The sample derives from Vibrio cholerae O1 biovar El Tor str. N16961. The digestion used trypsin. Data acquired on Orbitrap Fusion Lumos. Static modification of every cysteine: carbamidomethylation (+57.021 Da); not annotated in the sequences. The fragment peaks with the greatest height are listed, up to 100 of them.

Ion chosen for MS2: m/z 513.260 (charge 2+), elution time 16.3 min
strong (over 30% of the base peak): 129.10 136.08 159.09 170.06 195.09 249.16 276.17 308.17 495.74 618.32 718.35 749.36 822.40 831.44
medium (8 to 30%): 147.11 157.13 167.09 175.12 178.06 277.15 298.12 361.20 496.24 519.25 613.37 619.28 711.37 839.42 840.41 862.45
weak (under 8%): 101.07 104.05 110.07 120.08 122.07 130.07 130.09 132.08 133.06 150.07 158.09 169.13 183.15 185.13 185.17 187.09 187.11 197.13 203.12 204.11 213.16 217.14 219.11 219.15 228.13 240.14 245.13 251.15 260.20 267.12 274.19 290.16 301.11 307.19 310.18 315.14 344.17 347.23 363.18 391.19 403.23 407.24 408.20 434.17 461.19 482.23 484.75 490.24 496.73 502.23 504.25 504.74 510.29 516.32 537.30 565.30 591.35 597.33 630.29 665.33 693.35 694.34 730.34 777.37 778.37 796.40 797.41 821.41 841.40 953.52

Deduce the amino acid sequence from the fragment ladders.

The uncharged mass of the precursor at m/z 513.260 (2+) is 1024.505 Da.

y series (read from the C-terminus; start 19.018, water plus a proton):
y1 175.12: +156.10 = R
y2 361.20: +186.08 = W
y3 490.24: +129.04 = E
y4 619.28: +129.04 = E
y5 718.35: +99.07 = V
y6 831.44: +113.09 = L/I
Between the last y ion and the whole peptide (MH+): 194.07 = possibly G + H

b series | from N-terminus | start H+ (1.007):
b2 195.09: +194.08 = possibly G + H
b3 308.17: +113.08 = L/I
b4 407.24: +99.07 = V
b6 665.33: +258.09 = tentatively E + E
Remainder from the last b ion to MH+ minus water: 342.17 = possibly R + W

That gives {194.08}LVEEWR; these steps do not settle the rest. Any L could be I.

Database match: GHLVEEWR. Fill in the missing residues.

The gap of 194.08 is GH, calculated 194.080.
Whole peptide: calculated 1024.509 Da, measured 1024.505.

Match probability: 99%
Fragment ions:
110.07	Imm-H
158.09	y1-17
159.09	Imm-W
167.09	a2
175.12	y1
195.09	b2
290.16	b3-18
308.17	b3
361.20	y2
407.24	b4
484.75	y7(2+)
490.24	y3
619.28	y4
665.33	b6
718.35	y5
831.44	y6